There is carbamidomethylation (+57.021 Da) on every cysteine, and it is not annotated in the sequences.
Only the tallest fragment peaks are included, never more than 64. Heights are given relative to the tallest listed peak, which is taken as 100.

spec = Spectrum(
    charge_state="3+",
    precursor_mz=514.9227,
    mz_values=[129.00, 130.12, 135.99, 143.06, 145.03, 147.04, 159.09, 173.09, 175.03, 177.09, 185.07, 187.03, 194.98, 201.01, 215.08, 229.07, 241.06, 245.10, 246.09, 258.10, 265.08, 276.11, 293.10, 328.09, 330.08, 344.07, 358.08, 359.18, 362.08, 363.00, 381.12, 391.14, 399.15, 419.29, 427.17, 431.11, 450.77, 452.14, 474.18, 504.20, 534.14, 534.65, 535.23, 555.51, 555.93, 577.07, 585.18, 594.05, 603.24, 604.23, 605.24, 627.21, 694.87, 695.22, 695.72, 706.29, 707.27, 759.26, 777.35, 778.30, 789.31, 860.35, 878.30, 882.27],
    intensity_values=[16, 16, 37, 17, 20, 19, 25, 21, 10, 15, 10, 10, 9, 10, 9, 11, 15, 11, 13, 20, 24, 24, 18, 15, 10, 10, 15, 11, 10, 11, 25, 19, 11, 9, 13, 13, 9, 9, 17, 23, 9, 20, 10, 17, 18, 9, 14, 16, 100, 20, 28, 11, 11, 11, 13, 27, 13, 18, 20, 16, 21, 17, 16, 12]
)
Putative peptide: ATYESLTATTLDEK
Estimated probability: 0.99
Mods: none | Precursor mass error: +0.1 ppm | Bond coverage: 9 of 13 | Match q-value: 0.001 | Protein: phosphoribulokinase (Tery_3654, Q10YF7) | Measured neutral mass: 1541.746 Da | Order not fixed by the main ion series: A1-T2, Y3-L6
Annotated peaks: 135.99 -> Y immonium; 605.24 -> y5; 706.29 -> y6; 276.11 -> y2; 504.20 -> y4; 173.09 -> b2; 258.10 -> y2-H2O; 777.35 -> y7; 145.03 -> a2; 147.04 -> y1; 391.14 -> y3; 878.30 -> y8; 129.00 -> y1-H2O; 707.27 -> y6 13C; 419.29 -> b8^2; 534.14 -> b5-H2O

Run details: Species: Trichodesmium erythraeum IMS101. Experimental condition: strain: IMS101. Digest: trypsin. The experiment used Orbitrap Fusion as its mass spectrometer. The fragment scans are low resolution (about ±0.5 m/z).